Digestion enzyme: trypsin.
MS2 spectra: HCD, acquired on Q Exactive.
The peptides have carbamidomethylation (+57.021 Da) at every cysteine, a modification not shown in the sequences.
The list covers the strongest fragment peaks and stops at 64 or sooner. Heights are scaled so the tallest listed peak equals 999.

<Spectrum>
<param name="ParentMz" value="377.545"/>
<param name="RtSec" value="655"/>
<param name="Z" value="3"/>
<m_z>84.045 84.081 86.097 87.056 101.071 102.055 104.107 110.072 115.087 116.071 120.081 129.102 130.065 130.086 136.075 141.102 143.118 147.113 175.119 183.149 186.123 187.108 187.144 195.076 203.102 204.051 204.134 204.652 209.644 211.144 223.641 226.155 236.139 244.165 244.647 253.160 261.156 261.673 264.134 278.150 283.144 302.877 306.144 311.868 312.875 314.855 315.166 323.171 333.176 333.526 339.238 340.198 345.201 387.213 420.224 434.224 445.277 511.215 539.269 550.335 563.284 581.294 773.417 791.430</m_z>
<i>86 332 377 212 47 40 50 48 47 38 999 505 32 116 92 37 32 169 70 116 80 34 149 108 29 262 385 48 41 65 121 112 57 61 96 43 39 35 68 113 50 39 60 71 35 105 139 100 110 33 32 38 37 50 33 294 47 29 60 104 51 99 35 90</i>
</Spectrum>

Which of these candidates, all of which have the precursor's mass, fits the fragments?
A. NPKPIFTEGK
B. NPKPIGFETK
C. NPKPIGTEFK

NPKPIFTEGK, option A. The matched b and y ions number 8 for A, 5 for B and 5 for C.

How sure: 0.99
What each peak is:
84.045 → imm. E-H2O
84.081 → imm. K-NH3
86.097 → imm. L/I
87.056 → a1
102.055 → imm. E
120.081 → imm. F
129.102 → y1-H2O
130.086 → y1-NH3
147.113 → y1
183.149 → PI-CO internal
186.123 → y2-H2O
187.108 → y2-NH3
195.076 → b2-NH3
204.134 → y2
211.144 → PI internal
226.155 → PK internal
315.166 → y3-H2O
323.171 → b3-NH3
333.176 → y3
339.238 → KPI internal
340.198 → b3
387.213 → y7-H2O²⁺
420.224 → b4-NH3
434.224 → y4
550.335 → b5
563.284 → y5-H2O
581.294 → y5
773.417 → y7-H2O
791.430 → y7